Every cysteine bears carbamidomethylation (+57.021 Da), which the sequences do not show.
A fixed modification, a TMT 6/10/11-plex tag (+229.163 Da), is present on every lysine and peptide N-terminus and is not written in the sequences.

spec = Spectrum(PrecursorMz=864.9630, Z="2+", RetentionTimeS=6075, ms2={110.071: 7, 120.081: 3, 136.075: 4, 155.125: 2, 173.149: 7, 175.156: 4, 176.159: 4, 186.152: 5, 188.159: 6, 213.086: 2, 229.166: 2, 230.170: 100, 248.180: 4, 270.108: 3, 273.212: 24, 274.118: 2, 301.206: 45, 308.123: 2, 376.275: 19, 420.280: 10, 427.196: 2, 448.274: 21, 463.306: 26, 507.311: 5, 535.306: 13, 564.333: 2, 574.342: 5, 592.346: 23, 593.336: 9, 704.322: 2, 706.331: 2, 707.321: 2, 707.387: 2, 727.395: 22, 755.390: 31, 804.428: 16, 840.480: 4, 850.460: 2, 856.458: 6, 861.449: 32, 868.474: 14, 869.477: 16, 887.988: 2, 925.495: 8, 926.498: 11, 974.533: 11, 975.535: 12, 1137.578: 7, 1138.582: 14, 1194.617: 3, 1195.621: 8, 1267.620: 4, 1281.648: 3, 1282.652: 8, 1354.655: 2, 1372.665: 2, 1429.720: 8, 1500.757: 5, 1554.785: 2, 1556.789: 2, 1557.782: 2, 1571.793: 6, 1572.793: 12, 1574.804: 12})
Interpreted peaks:
y1 376.275
y2 463.306
y3 592.346
y5 804.428
y6 861.449
y7 974.533
y9 1194.617
y10 1281.648
b1 301.206
b2 448.274
b3 535.306
b5 755.390
b6 868.474
b7 925.495
b9 1137.578
y3-H2O 574.342
b6-H2O 850.460
a1 273.212
a2 420.280
a3 507.311
a5 727.395
a6 840.480
PD internal 213.086
GPD internal 270.108
SGY internal 308.123
immonium F 120.081
immonium Y 136.075
intact tag 230.170
b6 isotope 869.477
y7 isotope 975.535
Suggested sequence: AFSGYLGPDESK
Conf.: high
Error: -1.2 ppm
Intensity explained: 74%
Bonds covered: 9 of 11
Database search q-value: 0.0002
Organism: Mus musculus
Observed mass: 1727.911 Da
Order taken from the database: G4-Y5, P8-D9

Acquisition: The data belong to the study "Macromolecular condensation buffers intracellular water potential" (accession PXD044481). The material is from Mus musculus. Recorded for this sample: material: primary lung fibroblasts; tmt channels: control, hypoosmotic, hyperosmotic, low temperature, high temperature (duplicates) mixed in one run. The proteins underwent trypsin digestion. Run on Q Exactive, fragmented with HCD.